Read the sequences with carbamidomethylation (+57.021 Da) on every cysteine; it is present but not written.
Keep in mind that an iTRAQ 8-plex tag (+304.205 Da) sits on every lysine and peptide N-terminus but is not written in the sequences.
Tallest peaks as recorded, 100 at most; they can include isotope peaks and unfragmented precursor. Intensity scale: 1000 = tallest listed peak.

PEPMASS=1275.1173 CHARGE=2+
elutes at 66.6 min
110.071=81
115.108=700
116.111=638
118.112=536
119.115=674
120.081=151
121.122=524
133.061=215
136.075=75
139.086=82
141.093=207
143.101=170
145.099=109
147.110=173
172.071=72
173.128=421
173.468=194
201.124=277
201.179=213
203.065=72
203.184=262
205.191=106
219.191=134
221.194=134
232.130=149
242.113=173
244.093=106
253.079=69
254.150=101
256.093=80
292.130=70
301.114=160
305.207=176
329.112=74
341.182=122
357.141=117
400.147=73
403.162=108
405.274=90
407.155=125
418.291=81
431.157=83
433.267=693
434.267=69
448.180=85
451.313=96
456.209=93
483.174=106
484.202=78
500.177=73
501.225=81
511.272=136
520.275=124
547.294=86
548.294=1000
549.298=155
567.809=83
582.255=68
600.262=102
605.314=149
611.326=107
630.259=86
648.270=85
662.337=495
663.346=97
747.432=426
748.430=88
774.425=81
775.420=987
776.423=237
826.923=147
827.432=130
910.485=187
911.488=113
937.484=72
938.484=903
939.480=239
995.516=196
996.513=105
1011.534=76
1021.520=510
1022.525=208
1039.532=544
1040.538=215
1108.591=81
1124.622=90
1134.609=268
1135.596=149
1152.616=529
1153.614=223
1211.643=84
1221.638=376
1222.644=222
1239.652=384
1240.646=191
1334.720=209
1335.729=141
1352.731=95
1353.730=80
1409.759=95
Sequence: QDGGLYTLSLGNEFGSDSATVN [0.99]
Formula: C102[13C]7H169N28[15N]O41
Monoisotopic mass: 2548.2236 Da
Precursor error: -1.4 ppm
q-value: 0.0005
Specificity: one end was not made by the enzyme
Peaks accounted for: reporter ion = 115.108, reporter ion = 116.111, reporter ion = 118.112, reporter ion = 119.115, reporter ion = 121.122, y1 = 133.061, immonium Y = 136.075, internal-GN = 172.071, internal-LS-28 = 173.128, internal-LS = 201.124, internal-SD = 203.065, y2 = 232.130, internal-NE = 244.093, internal-FGS = 292.130, internal-GNE = 301.114, a1 = 405.274, internal-FGSD = 407.155, b1 = 433.267, b1 M+1 = 434.267, internal-GNEF = 448.180, b2 = 548.294, b2 M+1 = 549.298, b3 = 605.314, b4 = 662.337, b4 M+1 = 663.346, a5 = 747.432, a5 M+1 = 748.430, b5 = 775.420, b5 M+1 = 776.423, a6 = 910.485, a6 M+1 = 911.488, b6 = 938.484, b6 M+1 = 939.480, a7 = 1011.534, b7-18 = 1021.520, b7-18 M+1 = 1022.525, b7 = 1039.532, b7 M+1 = 1040.538, a8 = 1124.622, b8-18 = 1134.609, b8-17 = 1135.596, b8 = 1152.616, b8 M+1 = 1153.614, b9-18 = 1221.638, b9-18 M+1 = 1222.644, b9 = 1239.652, b9 M+1 = 1240.646, b10-18 = 1334.720, b10-18 M+1 = 1335.729, b10 = 1352.731, b10 M+1 = 1353.730, b11 = 1409.759

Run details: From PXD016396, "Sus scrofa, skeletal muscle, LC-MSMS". This one is from Sus scrofa domesticus. Muscle lysed in SDS/urea buffer with PMSF, reduced with TCEP, alkylated with iodoacetamide, trypsin digested, iTRAQ 8-plex labelled, pooled and fractionated; nano-LC-MS/MS on an Orbitrap instrument. The enzyme used for digestion was trypsin. Run on Orbitrap Fusion, fragmented with HCD.